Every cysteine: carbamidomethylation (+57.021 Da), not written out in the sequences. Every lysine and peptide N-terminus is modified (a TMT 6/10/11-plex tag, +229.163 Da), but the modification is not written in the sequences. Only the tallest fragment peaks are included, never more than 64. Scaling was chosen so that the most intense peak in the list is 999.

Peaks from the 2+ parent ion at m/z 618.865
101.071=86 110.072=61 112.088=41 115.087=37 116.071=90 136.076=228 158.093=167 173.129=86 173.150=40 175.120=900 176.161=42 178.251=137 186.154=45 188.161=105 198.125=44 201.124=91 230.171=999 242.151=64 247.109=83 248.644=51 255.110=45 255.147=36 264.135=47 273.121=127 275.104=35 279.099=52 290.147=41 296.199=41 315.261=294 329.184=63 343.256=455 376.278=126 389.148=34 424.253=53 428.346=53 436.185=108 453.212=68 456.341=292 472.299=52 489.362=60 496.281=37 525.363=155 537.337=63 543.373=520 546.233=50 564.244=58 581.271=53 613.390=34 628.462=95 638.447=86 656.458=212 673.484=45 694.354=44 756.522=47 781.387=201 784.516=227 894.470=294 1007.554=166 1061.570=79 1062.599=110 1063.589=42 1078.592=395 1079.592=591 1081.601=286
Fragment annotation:
175.120 y1
290.147 y2
453.212 y3
581.271 y4
694.354 y5
781.387 y6
894.470 y7
343.256 b1
456.341 b2
543.373 b3
656.458 b4
784.516 b5
1062.599 b7
158.093 y1-NH3
273.121 y2-NH3
436.185 y3-NH3
564.244 y4-NH3
525.363 b3-H2O
638.447 b4-H2O
315.261 a1
428.346 a2
628.462 a4
756.522 a5
173.129 int(IS-CO)
201.124 int(IS)
242.151 int(IQ)
279.099 int(YD)
329.184 int(SIQ)
101.071 Imm-Q
112.088 Imm-R-NH3
136.076 Imm-Y
230.171 intact tag
Ranked matches:
1. LISIQYDR, probability 99%
Elemental formula: C53[13C]4H94N13[15N]O16
Theoretical neutral mass: 1235.7077 Da
Explained intensity: 67%
Protein match: UvrABC system protein B (uvrB, B8FYX8)
Location: 174-181
Observed mass: 1235.715 Da

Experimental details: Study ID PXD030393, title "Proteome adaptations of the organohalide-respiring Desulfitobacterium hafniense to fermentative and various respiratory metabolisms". The sample was prepared from Desulfitobacterium hafniense DCB-2. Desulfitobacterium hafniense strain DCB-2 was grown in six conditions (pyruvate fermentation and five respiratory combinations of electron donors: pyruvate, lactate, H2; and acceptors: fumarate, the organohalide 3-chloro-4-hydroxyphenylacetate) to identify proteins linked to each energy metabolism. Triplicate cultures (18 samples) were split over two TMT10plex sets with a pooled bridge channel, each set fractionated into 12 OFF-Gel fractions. Recorded for this sample: strain: DCB-2; material: cells; extract: OFF-Gel peptide fraction; fraction: 07. Enzyme used for proteolysis: trypsin. Acquired on Orbitrap Fusion Lumos with HCD.